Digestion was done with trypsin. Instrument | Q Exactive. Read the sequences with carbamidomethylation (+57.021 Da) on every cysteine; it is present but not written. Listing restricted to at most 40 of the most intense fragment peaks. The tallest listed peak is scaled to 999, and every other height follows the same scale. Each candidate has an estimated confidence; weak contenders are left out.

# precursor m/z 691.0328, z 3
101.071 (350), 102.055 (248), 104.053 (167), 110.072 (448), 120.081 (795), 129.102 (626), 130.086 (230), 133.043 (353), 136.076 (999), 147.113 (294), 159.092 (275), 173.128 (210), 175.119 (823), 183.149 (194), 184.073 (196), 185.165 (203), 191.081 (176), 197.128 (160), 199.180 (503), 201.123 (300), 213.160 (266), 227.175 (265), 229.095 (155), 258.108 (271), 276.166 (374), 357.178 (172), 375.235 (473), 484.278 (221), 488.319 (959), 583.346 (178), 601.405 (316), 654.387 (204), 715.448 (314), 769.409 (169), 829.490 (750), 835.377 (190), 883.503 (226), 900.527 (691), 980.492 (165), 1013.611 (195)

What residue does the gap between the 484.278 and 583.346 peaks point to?
Delta = 99.068; match: valine (V) (residue mass 99.068).

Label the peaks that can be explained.
ion	m/z
y1 +R	175.119
y2 +T	276.166
y3 +V	375.235
y4 +L	488.319
y5 +I	601.405
y6 +N	715.448
y7 +N	829.490
y8 +A	900.527
y9 +L	1013.611
b2 +LL	227.175
b4 +QE	484.278
b5 +V	583.346
b6 +A	654.387
b7 +D	769.409
y8-NH3	883.503
a2	199.180
internal VT-CO	173.128
internal LV-CO	185.165
internal VT	201.123
internal LV	213.160
internal NN	229.095
internal QE	258.108
internal QEV	357.178
imm(Q)	101.071
imm(E)	102.055
imm(C(cam))	133.043

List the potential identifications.
LLQEVADECLANNILVTR
Reliability: 99%

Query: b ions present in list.
b2, b4, b5, b6 and b7.

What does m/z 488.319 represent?
Assignment for m/z 488.319: y4, i.e. the last 4 residues (LVTR), charge 1+.

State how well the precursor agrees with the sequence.
Calculation gives m/z 691.0333, hence an error of -0.7 ppm.